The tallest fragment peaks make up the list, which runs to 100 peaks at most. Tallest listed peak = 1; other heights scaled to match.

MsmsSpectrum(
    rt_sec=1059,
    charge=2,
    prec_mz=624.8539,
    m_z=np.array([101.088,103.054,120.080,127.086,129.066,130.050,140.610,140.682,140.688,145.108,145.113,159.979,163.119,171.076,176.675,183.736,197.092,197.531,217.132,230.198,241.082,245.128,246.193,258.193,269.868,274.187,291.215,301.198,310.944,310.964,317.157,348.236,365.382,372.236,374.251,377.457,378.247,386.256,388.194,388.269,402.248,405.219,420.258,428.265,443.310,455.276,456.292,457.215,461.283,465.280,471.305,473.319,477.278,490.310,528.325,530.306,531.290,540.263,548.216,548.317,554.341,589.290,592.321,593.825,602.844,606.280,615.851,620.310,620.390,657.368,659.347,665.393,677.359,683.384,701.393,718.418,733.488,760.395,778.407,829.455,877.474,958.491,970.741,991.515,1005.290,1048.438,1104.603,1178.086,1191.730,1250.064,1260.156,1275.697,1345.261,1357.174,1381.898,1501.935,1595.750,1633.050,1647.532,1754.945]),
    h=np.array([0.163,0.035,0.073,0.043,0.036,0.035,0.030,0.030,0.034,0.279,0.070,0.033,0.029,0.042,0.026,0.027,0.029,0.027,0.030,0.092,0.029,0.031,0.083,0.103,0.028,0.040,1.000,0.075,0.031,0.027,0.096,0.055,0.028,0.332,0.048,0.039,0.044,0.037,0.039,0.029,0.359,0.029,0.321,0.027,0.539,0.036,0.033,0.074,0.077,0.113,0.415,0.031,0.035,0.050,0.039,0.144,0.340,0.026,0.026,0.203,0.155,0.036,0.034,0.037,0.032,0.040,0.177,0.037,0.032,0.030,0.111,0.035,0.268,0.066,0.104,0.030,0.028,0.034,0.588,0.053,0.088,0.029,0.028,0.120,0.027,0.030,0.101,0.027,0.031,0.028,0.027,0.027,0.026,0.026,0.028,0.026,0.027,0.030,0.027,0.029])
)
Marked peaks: y(1) +K[+144.1021] at 291.215; y(2) +E at 420.258; y(3) +Q at 548.317; y(4) +E at 677.359; y(5) +T at 778.407; y(6) +V at 877.474; y(7) +N at 991.515; b(1) +[+144.1021]-L at 258.193; b(2) +N at 372.236; b(3) +V at 471.305; b(5) +TE at 701.393; b(6) +Q at 829.455; b(7) +E at 958.491; y(1)-17 at 274.187; y(2)-18 at 402.248; y(3)-18 at 530.306; y(3)-17 at 531.290; y(4)-18 at 659.347; y(5)-18 at 760.395; b(4)-18 at 554.341; b(5)-18 at 683.384; a(1) at 230.198; a(3) at 443.310; precursor-18^2+ at 615.851; whole tag at 145.108
Matches: {"[+144.1021]-LNVTEQEK[+144.1021]": 0.99}
Modifications: an iTRAQ 4-plex tag on the N-terminus and an iTRAQ 4-plex tag on K8; Molecular formula: C48[13C]6H93N13[15N]2O18; Intensity explained: 66%; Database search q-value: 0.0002; From protein: Alpha-enolase (ENO1, P06733); Position in protein: 82-89

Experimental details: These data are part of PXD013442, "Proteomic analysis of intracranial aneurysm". This one is from Homo sapiens. Recorded for this sample: material: brain vessel tissue; groups in itraq mix: control and three intracranial aneurysm subgroups (pooled). Cleaved with trypsin. Instrument and fragmentation method: LTQ Orbitrap, HCD.